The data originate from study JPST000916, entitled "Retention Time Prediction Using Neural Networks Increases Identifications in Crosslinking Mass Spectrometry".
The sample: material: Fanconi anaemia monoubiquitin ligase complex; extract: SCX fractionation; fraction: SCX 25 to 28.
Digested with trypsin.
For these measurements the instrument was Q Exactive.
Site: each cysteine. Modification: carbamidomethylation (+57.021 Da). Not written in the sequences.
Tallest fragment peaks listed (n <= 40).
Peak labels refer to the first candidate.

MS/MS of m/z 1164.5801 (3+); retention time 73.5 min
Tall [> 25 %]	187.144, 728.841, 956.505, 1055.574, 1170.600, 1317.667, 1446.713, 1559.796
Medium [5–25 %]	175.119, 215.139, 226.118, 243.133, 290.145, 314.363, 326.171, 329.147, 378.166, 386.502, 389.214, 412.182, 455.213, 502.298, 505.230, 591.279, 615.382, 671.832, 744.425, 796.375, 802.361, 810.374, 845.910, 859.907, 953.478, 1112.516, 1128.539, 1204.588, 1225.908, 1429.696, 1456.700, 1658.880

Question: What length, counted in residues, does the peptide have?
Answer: It has 31 residues.

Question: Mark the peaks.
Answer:
* 956.51 = y8
* 1170.60 = y10
* 1055.57 = y9
* 1317.67 = y11
* 1559.80 = y13
* 187.14 = a2
* 1446.71 = y12
* 175.12 = y1
* 744.43 = y6
* 412.18 = internal PQAD
* 226.12 = internal PQ
* 389.21 = y3
* 502.30 = y4
* 455.21 = internal PDEL
* 1429.70 = y12-NH3
* 290.15 = y2
* 215.14 = b2
* 329.15 = internal NVD
* 615.38 = y5
* 671.83 = b13(2+)
* 243.13 = internal LE
* 1456.70 = b14
* 378.17 = internal VDY
* 505.23 = internal LEFD

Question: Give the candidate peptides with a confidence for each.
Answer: TIPQADAM(ox)KEAGINVDYVLEFDVPDELIVDR
Confidence: very strong, 99%

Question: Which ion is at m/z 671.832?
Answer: The peak at m/z 671.832 belongs to b13(2+), i.e. the first 13 residues (TIPQADAMKEAGI), charge 2+.